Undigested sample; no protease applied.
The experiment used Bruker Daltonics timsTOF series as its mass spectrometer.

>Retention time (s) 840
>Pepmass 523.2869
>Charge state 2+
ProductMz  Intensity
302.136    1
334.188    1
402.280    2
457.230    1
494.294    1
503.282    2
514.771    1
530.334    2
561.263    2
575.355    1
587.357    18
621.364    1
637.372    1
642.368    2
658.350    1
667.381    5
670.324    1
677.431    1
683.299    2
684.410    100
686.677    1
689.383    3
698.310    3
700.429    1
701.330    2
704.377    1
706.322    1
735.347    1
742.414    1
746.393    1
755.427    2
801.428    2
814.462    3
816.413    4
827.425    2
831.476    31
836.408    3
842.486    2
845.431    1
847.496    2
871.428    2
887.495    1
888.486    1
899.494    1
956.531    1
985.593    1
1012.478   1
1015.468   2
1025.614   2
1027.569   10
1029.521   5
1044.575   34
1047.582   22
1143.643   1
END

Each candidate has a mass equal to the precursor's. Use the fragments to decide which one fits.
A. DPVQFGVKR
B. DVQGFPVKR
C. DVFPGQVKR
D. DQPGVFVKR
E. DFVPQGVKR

C, that is, DVFPGQVKR. How many b and y ions match? 1 for A, 2 for B, 5 for C, 1 for D and 3 for E.

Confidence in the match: 99%
Annotated peaks:
684.410 → y6+
831.476 → y7+
587.357 → y5+
667.381 → y6-NH3+
530.334 → y4+
402.280 → y3+
514.771 → p-NH3++